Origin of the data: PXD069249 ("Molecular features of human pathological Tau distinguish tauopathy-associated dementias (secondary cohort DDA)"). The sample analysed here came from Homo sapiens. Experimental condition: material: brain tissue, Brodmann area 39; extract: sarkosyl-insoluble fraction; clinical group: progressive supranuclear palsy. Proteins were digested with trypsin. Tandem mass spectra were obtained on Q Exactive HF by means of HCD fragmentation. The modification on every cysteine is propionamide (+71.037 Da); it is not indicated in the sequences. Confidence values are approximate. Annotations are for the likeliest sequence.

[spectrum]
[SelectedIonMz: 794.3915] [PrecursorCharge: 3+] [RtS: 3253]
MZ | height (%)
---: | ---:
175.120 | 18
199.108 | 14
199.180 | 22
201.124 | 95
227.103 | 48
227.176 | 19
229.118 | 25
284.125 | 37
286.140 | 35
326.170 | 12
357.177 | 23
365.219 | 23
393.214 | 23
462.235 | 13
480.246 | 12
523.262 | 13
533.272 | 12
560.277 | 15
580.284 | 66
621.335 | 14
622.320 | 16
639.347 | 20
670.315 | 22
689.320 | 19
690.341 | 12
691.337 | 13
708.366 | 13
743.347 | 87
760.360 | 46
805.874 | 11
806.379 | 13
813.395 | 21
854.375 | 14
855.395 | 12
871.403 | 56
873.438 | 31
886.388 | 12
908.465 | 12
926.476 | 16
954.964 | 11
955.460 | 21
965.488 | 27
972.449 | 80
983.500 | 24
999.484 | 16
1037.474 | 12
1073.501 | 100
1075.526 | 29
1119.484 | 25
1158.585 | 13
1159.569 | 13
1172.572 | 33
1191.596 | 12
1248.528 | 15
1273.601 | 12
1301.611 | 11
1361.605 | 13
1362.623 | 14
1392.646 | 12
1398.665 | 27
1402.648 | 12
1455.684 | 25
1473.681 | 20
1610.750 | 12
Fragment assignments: 175.120 = y1; 523.262 = y4; 580.284 = y5; 743.347 = y6; 871.403 = y7; 972.449 = y8; 1073.501 = y9; 1172.572 = y10; 1301.611 = y11; 1398.665 = y12; 1455.684 = y13; 639.347 = b7; 813.395 = b8; 926.476 = b9; 983.500 = b10; 854.375 = y7-NH3; 393.214 = b4-NH3; 480.246 = b5-NH3; 621.335 = b7-H2O; 622.320 = b7-NH3; 908.465 = b9-H2O; 965.488 = b10-H2O; 199.108 = internal PE-CO; 201.124 = internal LS; 227.103 = internal PE; 229.118 = internal EV; 284.125 = internal GPE; 326.170 = internal PEV
Match: QPALSAACLGPEVTTQYGGQYR [near certain]
Modifications: only the fixed ones; Formula: C103H161N29O34S; Calculated monoisotopic mass: 2380.1481 Da; Intensity explained: 60%; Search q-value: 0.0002; Observed mass: 2380.153 Da